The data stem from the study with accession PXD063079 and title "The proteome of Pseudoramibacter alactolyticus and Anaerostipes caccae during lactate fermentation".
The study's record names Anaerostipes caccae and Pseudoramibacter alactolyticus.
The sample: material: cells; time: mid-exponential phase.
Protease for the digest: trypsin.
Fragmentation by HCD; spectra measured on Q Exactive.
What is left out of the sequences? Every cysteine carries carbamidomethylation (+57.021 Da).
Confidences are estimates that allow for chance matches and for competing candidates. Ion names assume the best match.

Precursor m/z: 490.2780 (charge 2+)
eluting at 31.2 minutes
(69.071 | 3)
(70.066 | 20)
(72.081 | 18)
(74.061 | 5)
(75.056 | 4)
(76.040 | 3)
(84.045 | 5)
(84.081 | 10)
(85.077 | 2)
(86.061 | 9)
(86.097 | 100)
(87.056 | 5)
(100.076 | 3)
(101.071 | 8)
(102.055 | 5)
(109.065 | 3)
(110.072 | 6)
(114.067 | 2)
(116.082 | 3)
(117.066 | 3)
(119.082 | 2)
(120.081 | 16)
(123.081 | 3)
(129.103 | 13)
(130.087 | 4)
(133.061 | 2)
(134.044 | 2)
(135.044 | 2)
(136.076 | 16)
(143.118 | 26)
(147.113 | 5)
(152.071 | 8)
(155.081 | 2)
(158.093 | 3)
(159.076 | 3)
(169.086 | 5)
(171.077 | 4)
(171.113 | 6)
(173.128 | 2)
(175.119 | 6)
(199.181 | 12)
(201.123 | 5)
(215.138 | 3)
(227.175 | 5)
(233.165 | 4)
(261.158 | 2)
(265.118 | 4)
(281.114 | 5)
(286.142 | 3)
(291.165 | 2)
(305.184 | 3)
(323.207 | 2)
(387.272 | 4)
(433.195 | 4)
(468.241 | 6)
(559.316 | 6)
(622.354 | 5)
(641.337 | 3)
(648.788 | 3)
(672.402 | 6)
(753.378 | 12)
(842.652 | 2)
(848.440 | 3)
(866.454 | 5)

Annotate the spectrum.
{"147.11": "y1 +K", "305.18": "y3 +GT", "468.24": "y4 +Y", "753.38": "y7 +GLD", "866.45": "y8 +L", "227.18": "b2 +IL", "129.10": "y1-H2O", "130.09": "y1-NH3", "848.44": "y8-H2O", "199.18": "a2", "286.14": "GLD internal", "74.06": "imm T", "84.08": "imm K-NH3", "86.10": "imm L/I", "136.08": "imm Y"}

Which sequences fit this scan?
ILGLDYGTK
Confidence in the match: almost certain

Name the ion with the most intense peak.
The m/z 86.097 peak is imm L/I, meaning the immonium ion of leucine or isoleucine.